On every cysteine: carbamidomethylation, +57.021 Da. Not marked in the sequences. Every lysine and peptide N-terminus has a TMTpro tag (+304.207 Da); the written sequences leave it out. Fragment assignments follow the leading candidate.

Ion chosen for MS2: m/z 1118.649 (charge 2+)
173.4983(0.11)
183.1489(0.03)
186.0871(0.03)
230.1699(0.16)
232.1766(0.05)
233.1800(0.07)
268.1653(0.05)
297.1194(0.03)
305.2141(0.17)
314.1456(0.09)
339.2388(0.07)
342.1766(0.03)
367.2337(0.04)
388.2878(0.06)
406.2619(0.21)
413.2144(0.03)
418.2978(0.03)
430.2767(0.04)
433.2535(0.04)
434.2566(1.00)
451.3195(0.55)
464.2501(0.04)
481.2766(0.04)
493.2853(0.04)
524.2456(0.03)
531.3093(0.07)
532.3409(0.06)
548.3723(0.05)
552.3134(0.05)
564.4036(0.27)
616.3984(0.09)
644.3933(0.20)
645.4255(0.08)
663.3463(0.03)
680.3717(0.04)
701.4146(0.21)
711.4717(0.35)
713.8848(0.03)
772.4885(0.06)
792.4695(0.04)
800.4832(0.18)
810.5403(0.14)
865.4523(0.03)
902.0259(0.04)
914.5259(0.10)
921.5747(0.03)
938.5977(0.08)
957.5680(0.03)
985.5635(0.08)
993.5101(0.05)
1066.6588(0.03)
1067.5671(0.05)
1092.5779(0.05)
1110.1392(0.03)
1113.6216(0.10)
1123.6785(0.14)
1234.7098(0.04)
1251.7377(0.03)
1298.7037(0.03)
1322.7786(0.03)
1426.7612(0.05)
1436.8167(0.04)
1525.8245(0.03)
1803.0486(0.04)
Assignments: 451.3195 -> y1 +K | 564.4036 -> y2 +L | 711.4717 -> y3 +F | 810.5403 -> y4 +V | 938.5977 -> y5 +Q | 1066.6588 -> y6 +Q | 1123.6785 -> y7 +G | 1251.7377 -> y8 +Q | 1322.7786 -> y9 +A | 1436.8167 -> y10 +N | 1803.0486 -> y14 | 902.0259 -> y14(2+) | 434.2566 -> b1 +E | 531.3093 -> b2 +P | 644.3933 -> b3 +L | 701.4146 -> b4 +G | 800.4832 -> b5 +V | 914.5259 -> b6 +N | 985.5635 -> b7 +A | 1113.6216 -> b8 +Q | 1298.7037 -> b10 +GQ | 1426.7612 -> b11 +Q | 1525.8245 -> b12 +V | 921.5747 -> y5-NH3 | 1234.7098 -> y8-NH3 | 406.2619 -> a1 | 616.3984 -> a3 | 772.4885 -> a5 | 957.5680 -> a7 | 1110.1392 -> precursor-NH3(2+) | 186.0871 -> int(NA) | 268.1653 -> int(PLG) | 314.1456 -> int(NAQ) | 342.1766 -> int(GVNA) | 367.2337 -> int(PLGV) | 413.2144 -> int(VNAQ) | 481.2766 -> int(PLGVN) | 552.3134 -> int(PLGVNA) | 305.2141 -> cleaved tag
Best hit: EPLGVNAQGQQVFLK
Estimated probability: 99%
Modified residues: only the fixed ones | Molecular formula: C89[13C]14H168N22[15N]4O28 | Theoretical neutral mass: 2235.2872 Da | Backbone bonds with an ion: 14 of 14 | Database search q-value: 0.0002 | Source protein: Cytoplasmic aconitate hydratase (Aco1, Q63270) | Location: 573-587 | Organism: Rattus norvegicus | Measured neutral mass: 2235.283 Da | Order not fixed by the main ion series: none

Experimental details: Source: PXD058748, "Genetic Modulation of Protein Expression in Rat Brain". Species of origin: Rattus norvegicus. Recorded for this sample: material: whole brain. Protease: trypsin. The instrument was Orbitrap Fusion, and the fragmentation method was HCD.